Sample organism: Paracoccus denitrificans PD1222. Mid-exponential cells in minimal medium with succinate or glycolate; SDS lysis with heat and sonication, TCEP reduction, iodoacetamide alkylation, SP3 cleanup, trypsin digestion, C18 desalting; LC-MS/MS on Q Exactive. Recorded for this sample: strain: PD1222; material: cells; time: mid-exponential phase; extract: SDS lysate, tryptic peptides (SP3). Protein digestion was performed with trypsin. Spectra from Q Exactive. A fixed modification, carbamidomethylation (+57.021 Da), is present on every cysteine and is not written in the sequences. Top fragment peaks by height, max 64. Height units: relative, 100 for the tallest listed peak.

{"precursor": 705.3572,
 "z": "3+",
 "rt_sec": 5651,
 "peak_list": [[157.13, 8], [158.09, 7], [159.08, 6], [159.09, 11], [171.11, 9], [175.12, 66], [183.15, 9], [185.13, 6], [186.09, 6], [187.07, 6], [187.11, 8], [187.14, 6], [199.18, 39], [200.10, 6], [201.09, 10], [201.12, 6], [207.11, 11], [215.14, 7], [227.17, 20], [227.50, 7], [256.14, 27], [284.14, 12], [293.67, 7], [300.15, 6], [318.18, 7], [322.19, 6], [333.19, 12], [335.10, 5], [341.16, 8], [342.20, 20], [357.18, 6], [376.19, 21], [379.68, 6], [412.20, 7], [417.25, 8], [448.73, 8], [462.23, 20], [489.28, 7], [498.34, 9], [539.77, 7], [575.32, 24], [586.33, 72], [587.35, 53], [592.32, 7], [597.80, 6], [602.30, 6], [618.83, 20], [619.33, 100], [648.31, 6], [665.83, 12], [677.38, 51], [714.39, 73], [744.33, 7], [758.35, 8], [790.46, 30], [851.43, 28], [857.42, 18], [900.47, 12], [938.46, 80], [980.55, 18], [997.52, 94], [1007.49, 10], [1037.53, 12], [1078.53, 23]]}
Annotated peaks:
- 175.12: y1+
- 376.19: y4+
- 489.28: y5+
- 586.33: y6+
- 293.67: y6++
- 714.39: y8+
- 900.47: y9+
- 997.52: y10+
- 851.43: y16++
- 227.17: b2+
- 342.20: b3+
- 758.35: b7+
- 857.42: b8+
- 158.09: y1-NH3+
- 199.18: a2+
- 159.08: internal-DA-CO
- 171.11: internal-IG
- 187.07: internal-DA
- 256.14: internal-PW-CO
- 284.14: internal-PW
- 341.16: internal-PWG
- 357.18: internal-LDAG
- 412.20: internal-PWGA
- 159.09: Imm-W
Top hit: LLDAGCQVLM[+15.9949]PWGAPIGSGR (confidence 99%)
PTMs: oxidation on M10
Elemental formula: C92H148N26O27S2
Calculated mass: 2113.0449 Da
Matched intensity: 48%
Bond coverage: 12 of 19
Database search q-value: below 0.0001
Species: Paracoccus denitrificans
Residues whose order the peaks leave open: G5-Q7, L9-M10, G13-A14, G17-G19